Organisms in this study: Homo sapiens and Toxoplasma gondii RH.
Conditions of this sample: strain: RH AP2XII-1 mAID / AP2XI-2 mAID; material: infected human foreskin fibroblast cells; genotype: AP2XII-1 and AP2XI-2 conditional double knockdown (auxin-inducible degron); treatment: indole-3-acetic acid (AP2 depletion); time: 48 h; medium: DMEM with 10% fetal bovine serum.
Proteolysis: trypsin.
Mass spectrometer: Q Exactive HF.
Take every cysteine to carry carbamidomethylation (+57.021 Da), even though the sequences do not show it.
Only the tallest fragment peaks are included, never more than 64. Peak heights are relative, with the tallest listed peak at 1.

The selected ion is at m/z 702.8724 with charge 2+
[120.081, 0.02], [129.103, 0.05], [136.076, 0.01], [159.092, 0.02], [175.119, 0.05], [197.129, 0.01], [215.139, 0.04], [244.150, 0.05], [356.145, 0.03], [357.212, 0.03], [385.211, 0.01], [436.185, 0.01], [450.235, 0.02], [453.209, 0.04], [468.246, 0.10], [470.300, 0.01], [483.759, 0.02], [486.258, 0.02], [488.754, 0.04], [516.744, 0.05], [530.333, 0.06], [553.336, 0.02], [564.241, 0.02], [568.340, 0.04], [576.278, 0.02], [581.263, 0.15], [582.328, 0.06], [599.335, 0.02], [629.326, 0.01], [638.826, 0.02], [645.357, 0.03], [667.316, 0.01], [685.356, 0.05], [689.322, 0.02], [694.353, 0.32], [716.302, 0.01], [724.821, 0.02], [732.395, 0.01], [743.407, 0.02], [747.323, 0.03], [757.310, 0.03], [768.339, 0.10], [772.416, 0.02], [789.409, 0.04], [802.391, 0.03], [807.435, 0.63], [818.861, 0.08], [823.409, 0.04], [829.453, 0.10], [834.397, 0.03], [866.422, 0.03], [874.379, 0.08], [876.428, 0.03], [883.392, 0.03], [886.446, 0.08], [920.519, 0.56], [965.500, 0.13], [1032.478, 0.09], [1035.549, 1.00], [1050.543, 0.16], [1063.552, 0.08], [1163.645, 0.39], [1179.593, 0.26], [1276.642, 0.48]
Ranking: {"KPEELYDIIER": "99%"}
PTMs: none
Theoretical neutral mass: 1403.7296 Da
Error: +0.4 ppm
Matched intensity: 24%
Bond coverage: 6 of 10
Neutral mass: 1403.730 Da
Annotation: Y immonium = 136.076, y1 = 175.119, internal PEE = 356.145, y4 = 530.333, y10 2+ = 638.826, y5 = 645.357, parent-NH3 2+ = 694.353, internal PEELYD = 747.323, y8 = 1050.543, y9 = 1179.593, y10 = 1276.642